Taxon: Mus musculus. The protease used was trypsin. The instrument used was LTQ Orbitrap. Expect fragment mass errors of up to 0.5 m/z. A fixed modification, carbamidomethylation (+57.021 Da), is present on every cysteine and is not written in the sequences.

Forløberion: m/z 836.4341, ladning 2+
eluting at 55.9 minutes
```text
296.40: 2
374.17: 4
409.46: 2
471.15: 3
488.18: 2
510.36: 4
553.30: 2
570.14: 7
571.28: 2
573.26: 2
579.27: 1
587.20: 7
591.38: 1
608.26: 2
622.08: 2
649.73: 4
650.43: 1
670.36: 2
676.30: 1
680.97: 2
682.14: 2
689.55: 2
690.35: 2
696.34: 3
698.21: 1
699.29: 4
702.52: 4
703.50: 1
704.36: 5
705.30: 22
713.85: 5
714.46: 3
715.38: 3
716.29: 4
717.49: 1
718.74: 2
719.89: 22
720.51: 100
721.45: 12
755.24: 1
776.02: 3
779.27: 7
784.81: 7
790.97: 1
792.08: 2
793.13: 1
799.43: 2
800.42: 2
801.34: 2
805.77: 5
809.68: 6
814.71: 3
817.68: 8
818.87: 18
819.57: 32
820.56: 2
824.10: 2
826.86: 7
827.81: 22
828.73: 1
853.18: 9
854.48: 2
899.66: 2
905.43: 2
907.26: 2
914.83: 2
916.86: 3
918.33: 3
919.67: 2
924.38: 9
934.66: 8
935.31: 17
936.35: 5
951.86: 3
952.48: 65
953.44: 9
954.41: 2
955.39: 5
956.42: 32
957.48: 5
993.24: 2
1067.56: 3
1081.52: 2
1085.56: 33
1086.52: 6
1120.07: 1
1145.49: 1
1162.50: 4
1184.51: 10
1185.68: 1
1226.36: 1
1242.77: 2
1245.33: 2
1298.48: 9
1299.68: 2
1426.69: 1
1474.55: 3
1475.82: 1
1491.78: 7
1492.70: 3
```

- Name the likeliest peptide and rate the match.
  NMQNVEHVPLTLDR(+6.02)
P(correct): 0.99

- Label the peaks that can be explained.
  374.17 is b_3 | 471.15 is b_4-NH3 | 488.18 is b_4 | 510.36 is y_4 | 570.14 is b_5-NH3 | 571.28 is b_5-NH3 iso1 | 587.20 is b_5 | 699.29 is b_6-NH3 | 702.52 is y_6-H2O | 703.50 is y_6-H2O iso1 | 705.30 is y_12-H2O^2 or y_12-NH3^2 | 713.85 is y_12^2 | 716.29 is b_6 | 720.51 is y_6 | 721.45 is y_6 iso1 | 819.57 is y_7 | 820.56 is y_7 iso1 | 853.18 is b_7 | 924.38 is a_8 | 935.31 is b_8-NH3 | 936.35 is b_8-NH3 iso1 | 952.48 is b_8 | 953.44 is b_8 iso1 | 956.42 is y_8 | 957.48 is y_8 iso1 | 1067.56 is y_9-H2O | 1085.56 is y_9 | 1086.52 is y_9 iso1 | 1162.50 is b_10 | 1184.51 is y_10 | 1185.68 is y_10 iso1 | 1298.48 is y_11 | 1474.55 is b_13-NH3 | 1491.78 is b_13 | 1492.70 is b_13 iso1

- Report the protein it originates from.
  Proteasome subunit beta type-1 (Psmb1, O09061), residues 184 to 197.

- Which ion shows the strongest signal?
  m/z 720.51 is identified as y_6, representing the last 6 residues (PLTLDR), charge 1+.

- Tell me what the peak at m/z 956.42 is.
  It is y_8 at m/z 956.42: the last 8 residues (HVPLTLDR), charge 1+.